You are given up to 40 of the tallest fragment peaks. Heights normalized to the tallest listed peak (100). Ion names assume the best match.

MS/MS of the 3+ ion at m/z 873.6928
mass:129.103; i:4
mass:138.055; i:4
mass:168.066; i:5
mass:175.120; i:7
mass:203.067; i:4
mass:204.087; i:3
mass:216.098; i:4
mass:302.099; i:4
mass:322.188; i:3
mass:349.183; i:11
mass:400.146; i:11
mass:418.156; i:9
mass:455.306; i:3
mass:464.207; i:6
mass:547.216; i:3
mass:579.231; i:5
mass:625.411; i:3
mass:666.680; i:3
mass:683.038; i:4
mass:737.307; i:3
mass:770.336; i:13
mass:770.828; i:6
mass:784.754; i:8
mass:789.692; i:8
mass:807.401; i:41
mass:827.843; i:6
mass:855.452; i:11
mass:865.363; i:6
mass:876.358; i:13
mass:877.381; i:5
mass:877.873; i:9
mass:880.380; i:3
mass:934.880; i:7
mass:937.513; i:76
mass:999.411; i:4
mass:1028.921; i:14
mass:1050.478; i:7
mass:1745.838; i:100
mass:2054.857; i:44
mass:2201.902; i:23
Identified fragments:
175.120 → y1+
203.067 → b2+
302.099 → internal GED
349.183 → y3+
400.146 → b4-H2O+
418.156 → b4+
464.207 → y4+
547.216 → b5-H2O+
579.231 → y5+
737.307 → y7+
770.336 → y15++
827.843 → y16++
865.363 → y8+
877.381 → y17++
934.880 → y18++
999.411 → y19++
1050.478 → y10+
2054.857 → y20+
2201.902 → y21+
Proposed peptides:
1. SDNTFGEDVDGESTDGKQSADDSSR, probability 99%
Calculated monoisotopic mass: 2618.0488 Da; Explained intensity: 36%; Bonds covered: 15 of 24; Protein match: Nicalin (Tb07.29K4.340, Q57VT6); Protein's organism: Trypanosoma brucei

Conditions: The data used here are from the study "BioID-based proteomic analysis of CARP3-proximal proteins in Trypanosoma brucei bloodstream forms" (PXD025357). The sample derives from Trypanosoma brucei. Sample details: material: cells; time: bloodstream form. The digestion used trypsin. Measured on Q Exactive. These are deconvoluted peaks, so an ion of higher charge, the precursor included, can appear at its 1+ m/z.